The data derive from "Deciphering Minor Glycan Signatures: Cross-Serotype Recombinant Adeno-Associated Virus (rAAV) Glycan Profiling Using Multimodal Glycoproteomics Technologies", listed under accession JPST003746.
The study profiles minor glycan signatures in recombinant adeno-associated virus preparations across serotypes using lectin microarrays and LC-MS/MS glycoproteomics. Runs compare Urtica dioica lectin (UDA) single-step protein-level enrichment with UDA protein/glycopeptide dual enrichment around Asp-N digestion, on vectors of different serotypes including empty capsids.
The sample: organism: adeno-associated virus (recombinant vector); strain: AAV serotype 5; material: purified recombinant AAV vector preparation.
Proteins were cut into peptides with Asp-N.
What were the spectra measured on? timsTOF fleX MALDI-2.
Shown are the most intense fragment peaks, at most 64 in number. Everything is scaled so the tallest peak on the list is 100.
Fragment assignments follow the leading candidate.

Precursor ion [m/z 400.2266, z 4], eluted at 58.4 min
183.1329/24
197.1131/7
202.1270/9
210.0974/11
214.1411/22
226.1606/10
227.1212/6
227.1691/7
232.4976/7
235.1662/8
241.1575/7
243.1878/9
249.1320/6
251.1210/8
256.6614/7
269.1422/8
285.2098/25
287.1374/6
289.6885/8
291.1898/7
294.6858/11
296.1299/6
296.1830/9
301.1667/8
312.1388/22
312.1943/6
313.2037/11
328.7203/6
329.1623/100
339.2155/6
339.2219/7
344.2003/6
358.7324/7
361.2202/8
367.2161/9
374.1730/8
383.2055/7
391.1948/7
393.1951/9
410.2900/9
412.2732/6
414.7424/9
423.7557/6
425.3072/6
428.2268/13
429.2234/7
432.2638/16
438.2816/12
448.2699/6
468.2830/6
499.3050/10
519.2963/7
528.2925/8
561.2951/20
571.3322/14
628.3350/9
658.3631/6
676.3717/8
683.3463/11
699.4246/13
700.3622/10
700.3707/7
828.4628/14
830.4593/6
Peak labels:
y2-NH3	287.1374
a3	301.1667
b3	329.1623
y3-NH3	374.1730
y3	391.1948
y7-NH3++	414.7424
b4	428.2268
b9++	519.2963
y5	561.2951
y6-NH3	700.3707
y7-NH3	828.4628
First choice: DGRVVEPKRAVSRE (prob. 90%)
Modifications: none
Formula: C66H116N24O22
Error: +4.8 ppm
Explained intensity: 29%
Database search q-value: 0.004
Neutral mass: 1596.877 Da